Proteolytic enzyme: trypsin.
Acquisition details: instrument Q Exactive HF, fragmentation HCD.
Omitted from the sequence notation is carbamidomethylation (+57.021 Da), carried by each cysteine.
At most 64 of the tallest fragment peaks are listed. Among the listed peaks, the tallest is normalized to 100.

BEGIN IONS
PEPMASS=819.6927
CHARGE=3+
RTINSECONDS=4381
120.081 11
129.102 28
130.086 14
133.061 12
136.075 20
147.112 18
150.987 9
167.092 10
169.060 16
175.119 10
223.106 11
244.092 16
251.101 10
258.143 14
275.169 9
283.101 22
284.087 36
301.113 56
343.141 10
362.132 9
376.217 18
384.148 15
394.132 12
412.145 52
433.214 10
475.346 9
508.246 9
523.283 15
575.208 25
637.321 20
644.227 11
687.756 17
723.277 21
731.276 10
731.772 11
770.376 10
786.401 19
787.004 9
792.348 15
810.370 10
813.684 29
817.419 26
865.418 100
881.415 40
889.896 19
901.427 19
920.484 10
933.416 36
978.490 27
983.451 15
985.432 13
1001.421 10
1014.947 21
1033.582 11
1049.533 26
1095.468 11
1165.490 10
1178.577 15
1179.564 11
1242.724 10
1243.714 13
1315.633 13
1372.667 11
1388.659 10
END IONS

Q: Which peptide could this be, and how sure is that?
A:
#1 QGDQYSCM[Oxidation]VGHEALPMNFTQK	0.99

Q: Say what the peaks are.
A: 120.081 (F immonium) | 129.102 (y1-H2O) | 130.086 (y1-NH3) | 136.075 (Y immonium) | 147.112 (y1) | 169.060 (b2-NH3) | 223.106 (internal YS-CO) | 244.092 (internal DQ) | 251.101 (internal YS) | 258.143 (y2-NH3) | 275.169 (y2) | 283.101 (b3-H2O) | 284.087 (b3-NH3) | 301.113 (b3) | 343.141 (internal PMN) | 376.217 (y3) | 412.145 (b4-NH3) | 433.214 (y7 2+) | 523.283 (y4) | 575.208 (b5-NH3) | 637.321 (y5) | 731.276 (b13-H2O 2+) | 731.772 (b13-NH3 2+) | 813.684 (prec-H2O 3+) | 865.418 (y7) | 889.896 (y15 2+) | 933.416 (y16 2+) | 978.490 (y8) | 1014.947 (y17 2+) | 1049.533 (y9) | 1178.577 (y10) | 1315.633 (y11) | 1372.667 (y12)

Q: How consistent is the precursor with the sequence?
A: Calculated m/z 819.6926 implies an error of +0.2 ppm.